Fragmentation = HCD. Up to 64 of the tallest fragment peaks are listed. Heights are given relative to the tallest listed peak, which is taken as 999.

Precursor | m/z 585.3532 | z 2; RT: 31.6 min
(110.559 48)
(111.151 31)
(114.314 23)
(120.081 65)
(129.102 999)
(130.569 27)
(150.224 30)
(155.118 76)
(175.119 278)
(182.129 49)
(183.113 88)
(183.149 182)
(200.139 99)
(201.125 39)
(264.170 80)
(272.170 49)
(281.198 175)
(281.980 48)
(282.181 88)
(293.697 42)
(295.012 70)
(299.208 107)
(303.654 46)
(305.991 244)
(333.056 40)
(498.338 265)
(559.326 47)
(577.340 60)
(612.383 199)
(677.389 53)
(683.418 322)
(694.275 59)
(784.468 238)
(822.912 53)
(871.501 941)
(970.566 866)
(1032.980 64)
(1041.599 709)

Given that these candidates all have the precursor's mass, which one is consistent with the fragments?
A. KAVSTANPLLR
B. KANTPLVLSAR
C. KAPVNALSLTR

A
Matched b and y fragment ions: 10 for A, 4 for B and 4 for C.

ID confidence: high
Marked peaks: y8 (871.501); y9 (970.566); y10 (1041.599); y6 (683.418); y1 (175.119); y4 (498.338); y7 (784.468); y5 (612.383); b3-H2O (281.198); b3 (299.208); b2 (200.139); b3-NH3 (282.181); b2-NH3 (183.113); b2-H2O (182.129)